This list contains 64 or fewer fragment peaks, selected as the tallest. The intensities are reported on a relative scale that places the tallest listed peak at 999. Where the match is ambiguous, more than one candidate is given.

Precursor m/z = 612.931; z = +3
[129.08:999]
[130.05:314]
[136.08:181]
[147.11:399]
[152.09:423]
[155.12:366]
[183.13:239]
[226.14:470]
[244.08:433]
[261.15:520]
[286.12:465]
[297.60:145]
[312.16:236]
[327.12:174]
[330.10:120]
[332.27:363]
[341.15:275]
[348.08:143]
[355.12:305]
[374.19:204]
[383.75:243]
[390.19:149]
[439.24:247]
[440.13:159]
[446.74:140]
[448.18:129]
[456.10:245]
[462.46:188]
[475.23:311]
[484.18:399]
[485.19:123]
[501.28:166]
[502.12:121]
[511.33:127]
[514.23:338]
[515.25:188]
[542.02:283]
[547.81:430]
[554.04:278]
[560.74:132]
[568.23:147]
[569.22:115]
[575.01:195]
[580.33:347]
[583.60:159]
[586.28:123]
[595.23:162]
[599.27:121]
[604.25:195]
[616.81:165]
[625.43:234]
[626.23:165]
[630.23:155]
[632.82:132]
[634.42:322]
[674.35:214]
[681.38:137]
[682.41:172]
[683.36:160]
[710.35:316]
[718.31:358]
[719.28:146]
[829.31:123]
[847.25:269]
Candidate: RES(ph)EKS(ph)LENETLNK [99%]
Molecular formula: C68H119N21O34P2
Calculated monoisotopic mass: 1835.7704 Da
Share of listed intensity explained: 39%
Bond coverage: 9 of 13
Source protein: Eukaryotic translation initiation factor 4B (Eif4b, Q8BGD9)
Organism: Mus musculus
Peak labels:
[129.08:999] [a1 or y1-H2O]
[130.05:314] [unassigned]
[136.08:181] [unassigned]
[147.11:399] [y1]
[152.09:423] [unassigned]
[155.12:366] [unassigned]
[183.13:239] [unassigned]
[226.14:470] [unassigned]
[244.08:433] [unassigned]
[261.15:520] [y2]
[286.12:465] [b2]
[297.60:145] [unassigned]
[312.16:236] [unassigned]
[327.12:174] [unassigned]
[330.10:120] [unassigned]
[332.27:363] [unassigned]
[341.15:275] [unassigned]
[348.08:143] [unassigned]
[355.12:305] [b3-H3PO4]
[374.19:204] [y3]
[383.75:243] [unassigned]
[390.19:149] [b6-H3PO4++]
[439.24:247] [b6++]
[440.13:159] [unassigned]
[446.74:140] [b7-H3PO4++]
[448.18:129] [unassigned]
[456.10:245] [unassigned]
[462.46:188] [unassigned]
[475.23:311] [y4]
[484.18:399] [b4-H3PO4]
[485.19:123] [b4-H3PO4 M+1]
[501.28:166] [unassigned]
[502.12:121] [unassigned]
[511.33:127] [b8-H3PO4++]
[514.23:338] [unassigned]
[515.25:188] [unassigned]
[542.02:283] [unassigned]
[547.81:430] [unassigned]
[554.04:278] [unassigned]
[560.74:132] [unassigned]
[568.23:147] [b9-H3PO4++]
[569.22:115] [unassigned]
[575.01:195] [unassigned]
[580.33:347] [precursor-H3PO4+++]
[583.60:159] [unassigned]
[586.28:123] [y5-H2O]
[595.23:162] [unassigned]
[599.27:121] [unassigned]
[604.25:195] [y5]
[616.81:165] [unassigned]
[625.43:234] [unassigned]
[626.23:165] [unassigned]
[630.23:155] [unassigned]
[632.82:132] [b10-H3PO4++]
[634.42:322] [unassigned]
[674.35:214] [unassigned]
[681.38:137] [unassigned]
[682.41:172] [unassigned]
[683.36:160] [unassigned]
[710.35:316] [b5]
[718.31:358] [y6]
[719.28:146] [y6 M+1]
[829.31:123] [unassigned]
[847.25:269] [unassigned]

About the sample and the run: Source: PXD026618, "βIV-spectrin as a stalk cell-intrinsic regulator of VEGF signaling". Species of origin: Mus musculus. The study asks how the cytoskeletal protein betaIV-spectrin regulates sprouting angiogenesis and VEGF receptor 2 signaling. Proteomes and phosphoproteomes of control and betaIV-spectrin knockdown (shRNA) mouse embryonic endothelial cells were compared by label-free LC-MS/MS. The sample: material: endothelial cells; extract: phosphopeptide enrichment, TiO2. The mass spectrometer used for acquisition was Orbitrap Fusion Lumos. Low-resolution MS/MS; allow 0.5 m/z on fragment masses.